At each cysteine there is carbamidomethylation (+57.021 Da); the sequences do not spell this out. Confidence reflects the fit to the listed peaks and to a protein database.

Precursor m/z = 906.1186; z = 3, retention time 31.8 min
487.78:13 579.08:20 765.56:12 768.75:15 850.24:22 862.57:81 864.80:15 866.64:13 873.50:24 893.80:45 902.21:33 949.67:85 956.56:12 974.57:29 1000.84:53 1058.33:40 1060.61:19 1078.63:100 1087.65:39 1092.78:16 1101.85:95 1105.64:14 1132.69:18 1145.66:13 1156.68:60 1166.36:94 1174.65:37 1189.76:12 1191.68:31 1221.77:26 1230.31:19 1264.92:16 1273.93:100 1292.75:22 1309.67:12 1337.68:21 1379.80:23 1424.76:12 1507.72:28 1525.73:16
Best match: AVSQESDTLSYSTIESPGYVGTIRR, 99%
Modified residues: none; Monoisotopic mass: 2715.3352 Da; Precursor mass error: -0.4 ppm; Intensity explained: 44%; Precursor neutral mass: 2715.334 Da; Stretches of unproven order: A1-V2, S6-D7, S10-Y11, S12-E15, S16-R25
Assigned peaks: y10 at 1105.64; y14^2 at 768.75; y16^2 at 893.80; y17^2 at 949.67; y18^2 at 1000.84; y20^2 at 1101.85; y21^2 at 1166.36; y22^2 at 1230.31; y23^2 at 1273.93; y20-18^2 at 1092.78; y15^2 or b16^2 at 850.24; y19^2 or b20^2 at 1058.33

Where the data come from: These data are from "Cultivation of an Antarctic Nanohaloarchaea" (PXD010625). Sample details: run type: fraction series; organism: Candidatus Nanohaloarchaeum antarcticus with Halorubrum lacusprofundi (enrichment co-culture); material: cells (whole cell protein extract); extract: SDS-PAGE gel slice, in-gel trypsin digest; fraction: gel slice below 52 kDa. Protease: trypsin. Acquisition instrument: Orbitrap Fusion Lumos. The fragment scans are low resolution (about ±0.5 m/z).